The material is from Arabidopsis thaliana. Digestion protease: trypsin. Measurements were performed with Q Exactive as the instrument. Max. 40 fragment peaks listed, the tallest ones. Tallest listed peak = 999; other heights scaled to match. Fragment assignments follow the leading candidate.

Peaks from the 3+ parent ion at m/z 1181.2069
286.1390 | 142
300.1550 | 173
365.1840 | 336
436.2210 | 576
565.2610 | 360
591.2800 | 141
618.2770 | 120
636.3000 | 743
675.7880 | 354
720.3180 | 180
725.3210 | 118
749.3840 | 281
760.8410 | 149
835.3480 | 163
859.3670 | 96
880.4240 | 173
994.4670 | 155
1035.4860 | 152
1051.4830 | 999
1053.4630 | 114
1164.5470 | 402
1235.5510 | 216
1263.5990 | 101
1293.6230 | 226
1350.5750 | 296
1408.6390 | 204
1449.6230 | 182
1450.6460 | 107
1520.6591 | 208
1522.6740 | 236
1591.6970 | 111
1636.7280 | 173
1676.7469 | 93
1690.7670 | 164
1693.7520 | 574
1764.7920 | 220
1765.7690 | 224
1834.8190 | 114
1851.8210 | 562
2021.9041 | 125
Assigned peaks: 1051.4830 (y10); 636.3000 (y6); 436.2210 (y4); 1693.7520 (y16); 1851.8210 (y18); 565.2610 (y5); 675.7880 (b12++); 365.1840 (y3); 1350.5750 (b12); 749.3840 (y7); 1522.6740 (y14); 1293.6230 (y12); 1764.7920 (y17); 1235.5510 (b11); 1520.6591 (b14); 1408.6390 (y13); 1449.6230 (b13); 720.3180 (b6); 880.4240 (y8); 300.1550 (internal-LAD); 1636.7280 (y15); 1690.7670 (b16); 835.3480 (b7); 994.4670 (y9); 760.8410 (b14++); 286.1390 (internal-ADV); 591.2800 (b5); 2021.9041 (y20); 618.2770 (b11++); 725.3210 (b13++); 1834.8190 (y18-NH3); 1591.6970 (b15); 1676.7469 (y16-NH3)
Proposed peptides:
  M(+15.99)SKEVEDSELADVAAVSAGNNDEIGNMIAEAMSK (prob. 0.99)
Modified residues: oxidation on M1; Precursor error: +2.3 ppm; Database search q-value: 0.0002; From protein: Chaperonin 60 subunit beta 1, chloroplastic (CPN60B1, P21240); Observed mass: 3540.599 Da